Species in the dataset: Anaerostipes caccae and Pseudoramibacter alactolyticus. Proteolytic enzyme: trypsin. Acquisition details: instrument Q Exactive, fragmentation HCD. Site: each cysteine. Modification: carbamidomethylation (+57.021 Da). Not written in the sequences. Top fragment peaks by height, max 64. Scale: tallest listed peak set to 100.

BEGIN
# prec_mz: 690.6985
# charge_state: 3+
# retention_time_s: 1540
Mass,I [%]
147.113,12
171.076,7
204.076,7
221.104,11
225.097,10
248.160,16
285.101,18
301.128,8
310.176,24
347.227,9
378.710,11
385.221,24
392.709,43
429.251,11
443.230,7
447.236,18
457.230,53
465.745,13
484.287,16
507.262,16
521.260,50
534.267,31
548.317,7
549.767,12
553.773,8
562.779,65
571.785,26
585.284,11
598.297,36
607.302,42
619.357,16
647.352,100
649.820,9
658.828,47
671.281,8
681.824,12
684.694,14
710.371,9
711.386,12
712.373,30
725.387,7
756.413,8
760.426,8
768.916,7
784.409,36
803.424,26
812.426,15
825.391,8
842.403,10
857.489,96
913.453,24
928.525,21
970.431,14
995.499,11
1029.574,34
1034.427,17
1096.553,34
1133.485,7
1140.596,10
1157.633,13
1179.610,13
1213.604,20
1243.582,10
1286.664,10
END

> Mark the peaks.
y(1) (147.113), y(2) (310.176), y(3) (447.236), y(4) (534.267), y(7) (857.489), y(7)^2 (429.251), y(8) (928.525), y(9) (1029.574), y(10) (1157.633), y(11) (1286.664), b(3) (385.221), b(4) (484.287), b(5) (647.352), b(6) (784.409), b(6)^2 (392.709), b(7) (913.453), b(7)^2 (457.230), b(8)^2 (521.260), b(9)^2 (571.785), b(10) (1213.604), b(10)^2 (607.302), b(12)^2 (712.373), b(13)^2 (768.916), b(14)^2 (812.426), y(10)-NH3 (1140.596), b(9)-H2O^2 (562.779), b(10)-H2O^2 (598.297), b(14)-H2O^2 (803.424), a(5) (619.357), a(6) (756.413), p-H2O^3 (684.694), internal SH (225.097), internal YH (301.128), internal PLISH (548.317), internal PLISHY (711.386)

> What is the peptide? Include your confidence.
RLDVYHEQTAPLISHYK
Certainty: 99%

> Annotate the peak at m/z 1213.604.
The peak at m/z 1213.604 is the ion b(10), which here means the first 10 residues (RLDVYHEQTA), charge 1+.

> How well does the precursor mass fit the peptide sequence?
Calculated m/z: 690.6971; error: +2.0 ppm.